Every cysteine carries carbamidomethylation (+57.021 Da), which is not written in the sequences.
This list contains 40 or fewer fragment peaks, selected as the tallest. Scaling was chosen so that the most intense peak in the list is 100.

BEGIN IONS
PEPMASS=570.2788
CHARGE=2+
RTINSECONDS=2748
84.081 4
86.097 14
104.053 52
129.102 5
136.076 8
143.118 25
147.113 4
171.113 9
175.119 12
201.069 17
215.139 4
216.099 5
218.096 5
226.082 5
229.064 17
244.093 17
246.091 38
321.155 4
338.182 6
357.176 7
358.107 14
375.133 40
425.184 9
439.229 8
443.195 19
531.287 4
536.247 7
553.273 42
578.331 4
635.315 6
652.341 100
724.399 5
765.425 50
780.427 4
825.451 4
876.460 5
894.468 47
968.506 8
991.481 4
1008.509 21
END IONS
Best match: MNEIVNTYR
Confidence in the match: confident, 99%
Calculated mass: 1138.5441 Da | Precursor mass error: -0.9 ppm | From protein: Putative cytochrome c biogenesis (Thioredoxin) (PBR_1032, D8DSV1) | Position in protein: 96-104 | Precursor neutral mass: 1138.543 Da
Peak assignments:
| m/z | ion |
|---|---|
| 175.12 | y1+ |
| 338.18 | y2+ |
| 439.23 | y3+ |
| 553.27 | y4+ |
| 652.34 | y5+ |
| 765.43 | y6+ |
| 894.47 | y7+ |
| 1008.51 | y8+ |
| 246.09 | b2+ |
| 375.13 | b3+ |
| 321.16 | y2-NH3+ |
| 536.25 | y4-NH3+ |
| 635.32 | y5-NH3+ |
| 876.46 | y7-H2O+ |
| 991.48 | y8-NH3+ |
| 229.06 | b2-NH3+ |
| 358.11 | b3-NH3+ |
| 218.10 | a2+ |
| 216.10 | NT internal |
| 226.08 | NE-H2O internal |
| 244.09 | NE internal |
| 357.18 | NEI internal |
| 86.10 | Imm-L/I |
| 104.05 | Imm-M |
| 136.08 | Imm-Y |

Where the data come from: Sample: Segatella baroniae B14. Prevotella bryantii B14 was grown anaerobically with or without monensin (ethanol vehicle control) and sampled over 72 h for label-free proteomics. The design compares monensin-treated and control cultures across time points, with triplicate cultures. Sample conditions: strain: B14; material: cells; medium: M2-B. The protease here was trypsin. The instrument in this experiment was Q Exactive HF; ions were fragmented by HCD.